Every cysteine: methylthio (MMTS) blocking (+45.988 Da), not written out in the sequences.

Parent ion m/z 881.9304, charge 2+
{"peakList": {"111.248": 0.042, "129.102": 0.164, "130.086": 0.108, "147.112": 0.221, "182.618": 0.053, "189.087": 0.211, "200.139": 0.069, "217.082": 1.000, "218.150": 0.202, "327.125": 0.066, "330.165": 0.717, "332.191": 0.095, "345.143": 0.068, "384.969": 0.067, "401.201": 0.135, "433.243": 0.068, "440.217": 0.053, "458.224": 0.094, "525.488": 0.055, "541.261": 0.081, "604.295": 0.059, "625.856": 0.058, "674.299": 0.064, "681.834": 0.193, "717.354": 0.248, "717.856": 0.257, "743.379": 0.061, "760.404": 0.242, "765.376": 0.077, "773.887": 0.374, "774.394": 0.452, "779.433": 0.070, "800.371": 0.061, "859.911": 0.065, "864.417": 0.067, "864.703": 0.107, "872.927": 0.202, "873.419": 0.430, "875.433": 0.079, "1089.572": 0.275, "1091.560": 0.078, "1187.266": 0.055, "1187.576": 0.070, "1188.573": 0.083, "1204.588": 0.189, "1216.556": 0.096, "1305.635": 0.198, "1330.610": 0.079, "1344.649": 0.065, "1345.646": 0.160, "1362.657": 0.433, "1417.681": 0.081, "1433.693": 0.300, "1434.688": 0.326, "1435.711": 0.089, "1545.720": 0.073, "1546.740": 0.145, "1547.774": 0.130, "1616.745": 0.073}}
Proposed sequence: SELAGTDTLDRGNTNAK
Confidence: very high
Could also be: -
Mods: none | Calculated monoisotopic mass: 1761.8493 Da | Share of listed intensity explained: 82% | Bond coverage: 13 of 16 | Measured neutral mass: 1761.846 Da | Order not shown by the fragments: S1-E2, T8-L9, G12-N13
Peak assignments: 147.112 = y1 +K | 218.150 = y2 +A | 332.191 = y3 +N | 433.243 = y4 +T | 604.295 = y6 +GN | 760.404 = y7 +R | 875.433 = y8 +D | 1089.572 = y10 +TL | 1204.588 = y11 +D | 1305.635 = y12 +T | 1362.657 = y13 +G | 681.834 = y13++ | 1433.693 = y14 +A | 717.354 = y14++ | 773.887 = y15++ +L | 217.082 = b2 +SE | 330.165 = b3 +L | 401.201 = b4 +A | 458.224 = b5 +G | 674.299 = b7 +TD | 1330.610 = b13 | 1545.720 = b15 +TN | 1616.745 = b16 +A | 129.102 = y1-H2O | 130.086 = y1-NH3 | 200.139 = y2-H2O | 743.379 = y7-NH3 | 1344.649 = y13-H2O | 765.376 = y15-NH3++ | 440.217 = b5-H2O | 541.261 = b6-H2O | 800.371 = b16-NH3++ | 189.087 = a2 | 872.927 = p-H2O++ | 873.419 = p-NH3++ | 717.856 = y14++ M+1 | 774.394 = y15++ M+1 | 1434.688 = y14 M+1

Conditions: Peptides were produced with trypsin as the protease. MS/MS on Orbitrap Exploris 480, fragmentation by HCD.